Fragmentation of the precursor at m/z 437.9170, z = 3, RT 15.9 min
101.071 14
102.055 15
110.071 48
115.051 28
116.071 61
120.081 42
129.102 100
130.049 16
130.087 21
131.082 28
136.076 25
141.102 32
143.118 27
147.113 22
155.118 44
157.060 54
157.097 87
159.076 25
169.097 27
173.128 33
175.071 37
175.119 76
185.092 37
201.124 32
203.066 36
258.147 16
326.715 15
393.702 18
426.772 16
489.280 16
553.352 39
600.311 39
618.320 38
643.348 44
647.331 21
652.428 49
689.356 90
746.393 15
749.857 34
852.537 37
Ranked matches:
1) SDSAVSIVHLKR (confidence 90%)
Chemical formula: C56H98N18O18
Theoretical neutral mass: 1310.7306 Da
Share of listed intensity explained: 24%
Protein match: Glycerol-3-phosphate dehydrogenase [NAD(+)] 2, mitochondrial (GPD2, P41911)
Location: 70-81
Residues whose order the peaks leave open: S1-D2, S3-V5, S6-I7, H9-K11
Assigned peaks:
- y1, 175.119
- y5, 652.428
- H immonium, 110.071
- y4, 553.352
- y7, 852.537
- a2, 175.071
- b2, 203.066
- y7++, 426.772
- y5++, 326.715

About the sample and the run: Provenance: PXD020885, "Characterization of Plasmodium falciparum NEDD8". Organism(s): Saccharomyces cerevisiae. Digestion protease: trypsin. Fragmentation was carried out by HCD, with Q Exactive HF as the instrument.